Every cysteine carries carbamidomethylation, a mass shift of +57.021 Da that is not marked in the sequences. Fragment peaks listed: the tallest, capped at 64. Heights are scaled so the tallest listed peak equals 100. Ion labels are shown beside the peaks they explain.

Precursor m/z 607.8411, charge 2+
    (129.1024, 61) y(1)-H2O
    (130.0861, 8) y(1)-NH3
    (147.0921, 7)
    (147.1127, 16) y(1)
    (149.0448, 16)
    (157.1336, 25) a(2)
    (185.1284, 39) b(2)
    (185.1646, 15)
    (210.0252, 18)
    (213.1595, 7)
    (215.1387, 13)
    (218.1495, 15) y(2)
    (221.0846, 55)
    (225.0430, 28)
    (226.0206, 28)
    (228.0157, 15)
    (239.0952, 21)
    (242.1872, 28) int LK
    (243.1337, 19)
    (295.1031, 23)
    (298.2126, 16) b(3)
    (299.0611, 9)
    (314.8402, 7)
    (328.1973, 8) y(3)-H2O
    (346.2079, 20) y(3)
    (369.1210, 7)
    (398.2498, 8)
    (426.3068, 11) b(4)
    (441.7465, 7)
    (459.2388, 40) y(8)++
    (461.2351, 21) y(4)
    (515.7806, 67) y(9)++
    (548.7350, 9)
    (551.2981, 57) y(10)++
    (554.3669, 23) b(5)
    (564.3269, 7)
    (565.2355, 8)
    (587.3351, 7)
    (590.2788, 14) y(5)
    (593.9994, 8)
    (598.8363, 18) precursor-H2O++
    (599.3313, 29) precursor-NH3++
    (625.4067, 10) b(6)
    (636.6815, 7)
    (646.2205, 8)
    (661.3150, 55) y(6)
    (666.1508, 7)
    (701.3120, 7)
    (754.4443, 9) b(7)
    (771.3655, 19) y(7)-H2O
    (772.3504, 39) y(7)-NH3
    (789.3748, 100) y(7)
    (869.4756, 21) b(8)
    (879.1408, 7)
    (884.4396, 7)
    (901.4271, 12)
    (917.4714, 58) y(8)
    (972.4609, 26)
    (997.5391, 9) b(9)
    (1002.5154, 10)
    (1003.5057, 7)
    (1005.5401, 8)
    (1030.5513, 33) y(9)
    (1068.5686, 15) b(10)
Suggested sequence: IALKQAEDQAK
Probability: 99%
Bond coverage: 10 of 10 | Protein: Conserved domain protein (cbdbA1024, A0A916KMN4) | Protein positions: 22-32 | Residues whose order the peaks leave open: none

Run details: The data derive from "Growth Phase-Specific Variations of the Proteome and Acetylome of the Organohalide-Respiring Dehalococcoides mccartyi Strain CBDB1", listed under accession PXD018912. The sample material stems from Dehalococcoides mccartyi CBDB1. The study examines how the proteome and the lysine acetylome of the organohalide-respiring bacterium Dehalococcoides mccartyi strain CBDB1 change across growth phases when it grows on 1,2,3-trichlorobenzene. Triplicate cultures were harvested in exponential and stationary phase. A second experiment also covered the inoculum and a control culture without electron acceptor, alongside transcript quantification of reductive dehalogenase genes. Conditions of this sample: strain: CBDB1; material: cells; medium: carbonate-buffered synthetic medium with acetate, hydrogen and 1,2,3-trichlorobenzene. Digestion enzyme: trypsin.